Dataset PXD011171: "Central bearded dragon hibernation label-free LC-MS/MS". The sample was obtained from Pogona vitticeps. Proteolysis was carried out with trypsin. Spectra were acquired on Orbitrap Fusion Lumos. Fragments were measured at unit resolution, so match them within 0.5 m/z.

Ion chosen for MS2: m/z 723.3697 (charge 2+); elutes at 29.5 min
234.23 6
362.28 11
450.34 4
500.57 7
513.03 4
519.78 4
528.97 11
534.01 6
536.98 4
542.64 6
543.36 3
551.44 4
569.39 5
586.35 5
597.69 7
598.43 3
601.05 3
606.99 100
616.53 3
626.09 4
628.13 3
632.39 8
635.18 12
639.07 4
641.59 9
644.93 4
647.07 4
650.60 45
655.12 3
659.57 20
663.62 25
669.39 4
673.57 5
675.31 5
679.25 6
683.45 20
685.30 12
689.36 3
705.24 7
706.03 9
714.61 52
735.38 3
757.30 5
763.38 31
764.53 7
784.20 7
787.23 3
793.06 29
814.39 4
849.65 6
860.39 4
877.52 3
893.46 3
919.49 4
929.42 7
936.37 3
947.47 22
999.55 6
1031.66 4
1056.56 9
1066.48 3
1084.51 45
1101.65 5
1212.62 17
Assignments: 234.23 -> y2; 362.28 -> y3; 586.35 -> y5; 683.45 -> y6; 763.38 -> b6; 860.39 -> b7; 947.47 -> b8; 1084.51 -> b9; 1212.62 -> b10; 606.99 -> b10 2+; 650.60 -> b11 2+; 569.39 -> y5-NH3; 893.46 -> y8-H2O; 929.42 -> b8-H2O; 1066.48 -> b9-H2O; 735.38 -> a6; 919.49 -> a8; 1056.56 -> a9; 714.61 -> precursor-H2O 2+; 764.53 -> b6 isotope
Sequences that fit:
1. C[Carbamidomethyl]FARVEPSHKSK | very strong, 99%
PTMs: carbamidomethylation on C1 | Molecular formula: C62H100N20O18S | Calculated monoisotopic mass: 1444.7245 Da | Precursor mass error: +0.2 ppm | Matched intensity: 58% | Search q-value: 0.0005 | From protein: Calcium-transporting ATPase (ATP2A2, A0ABM5F2E0) | Residues: 674-685 | Neutral mass: 1444.725 Da | Stretches of unproven order: C1-E6